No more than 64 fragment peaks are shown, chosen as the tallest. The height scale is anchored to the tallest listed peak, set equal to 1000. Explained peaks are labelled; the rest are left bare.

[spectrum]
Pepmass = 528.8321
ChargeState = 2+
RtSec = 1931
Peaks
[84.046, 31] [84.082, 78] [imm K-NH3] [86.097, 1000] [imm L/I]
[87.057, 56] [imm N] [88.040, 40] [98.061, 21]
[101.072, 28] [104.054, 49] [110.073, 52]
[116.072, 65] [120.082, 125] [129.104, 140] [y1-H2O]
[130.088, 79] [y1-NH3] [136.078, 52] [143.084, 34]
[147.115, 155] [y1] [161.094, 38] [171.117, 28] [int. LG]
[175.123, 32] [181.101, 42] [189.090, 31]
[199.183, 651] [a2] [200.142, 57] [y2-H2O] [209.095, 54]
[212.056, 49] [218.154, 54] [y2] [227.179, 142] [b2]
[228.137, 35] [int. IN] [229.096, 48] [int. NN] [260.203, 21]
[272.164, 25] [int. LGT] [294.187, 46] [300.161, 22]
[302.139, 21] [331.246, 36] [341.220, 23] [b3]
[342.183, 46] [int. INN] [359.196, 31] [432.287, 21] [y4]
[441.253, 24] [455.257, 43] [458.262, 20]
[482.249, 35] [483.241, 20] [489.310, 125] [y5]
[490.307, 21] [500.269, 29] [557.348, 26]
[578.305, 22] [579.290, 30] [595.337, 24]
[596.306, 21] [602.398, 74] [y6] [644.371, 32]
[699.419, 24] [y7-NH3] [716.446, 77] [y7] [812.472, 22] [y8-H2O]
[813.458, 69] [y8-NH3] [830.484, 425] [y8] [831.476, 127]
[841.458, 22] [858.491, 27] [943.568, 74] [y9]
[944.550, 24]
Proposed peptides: {"LINNLGTIAK": 0.99}
Mods: none; Formula: C47H85N13O14; Calculated monoisotopic mass: 1055.6339 Da; Intensity explained: 71%; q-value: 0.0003; Measured neutral mass: 1055.650 Da; Termini: one end was not made by the enzyme

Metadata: The biological source of the sample is Homo sapiens. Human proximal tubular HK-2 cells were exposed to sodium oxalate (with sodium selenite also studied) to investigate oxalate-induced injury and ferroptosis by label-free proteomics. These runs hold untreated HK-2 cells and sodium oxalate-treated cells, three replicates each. Sample conditions: strain: HK-2; material: cells. Protein cleavage by trypsin. Tandem mass spectra were obtained on Q Exactive by means of HCD fragmentation.